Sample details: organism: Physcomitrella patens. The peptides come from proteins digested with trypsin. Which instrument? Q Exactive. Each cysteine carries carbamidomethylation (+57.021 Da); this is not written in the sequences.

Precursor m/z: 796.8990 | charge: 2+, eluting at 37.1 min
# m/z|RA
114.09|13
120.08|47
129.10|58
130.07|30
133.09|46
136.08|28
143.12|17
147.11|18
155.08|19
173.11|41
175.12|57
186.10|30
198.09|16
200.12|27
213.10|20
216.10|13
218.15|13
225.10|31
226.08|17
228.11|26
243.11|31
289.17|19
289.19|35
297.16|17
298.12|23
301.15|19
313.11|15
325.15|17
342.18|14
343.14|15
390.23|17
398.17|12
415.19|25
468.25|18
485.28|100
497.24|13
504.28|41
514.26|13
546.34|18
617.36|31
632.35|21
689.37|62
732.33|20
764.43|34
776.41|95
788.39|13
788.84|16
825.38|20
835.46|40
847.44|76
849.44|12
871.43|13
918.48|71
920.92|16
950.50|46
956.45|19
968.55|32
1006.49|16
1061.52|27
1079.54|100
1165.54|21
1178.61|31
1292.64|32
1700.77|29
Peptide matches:
- TAQNVEDAFINTAAK: 99%
Modified residues: none
Molecular formula: C68H109N19O25
Monoisotopic mass: 1591.7842 Da
Precursor mass error: -0.5 ppm
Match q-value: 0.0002
From protein: Uncharacterized protein (LOC112276876, A9TAX5)
Order not fixed by the main ion series: T1-Q3
Peak annotations:
m/z 1079.54: y10
m/z 129.10: y1-H2O
m/z 120.08: immonium F
m/z 950.50: y9
m/z 504.28: y5
m/z 835.46: y8
m/z 289.19: y3
m/z 764.43: y7
m/z 1292.64: y12
m/z 617.36: y6
m/z 1178.61: y11
m/z 1061.52: y10-H2O
m/z 415.19: b4
m/z 301.15: b3
m/z 147.11: y1
m/z 390.23: y4
m/z 342.18: internal QNV
m/z 497.24: b5-NH3
m/z 788.39: p-NH3²⁺
m/z 514.26: b5
m/z 218.15: y2
m/z 398.17: b4-NH3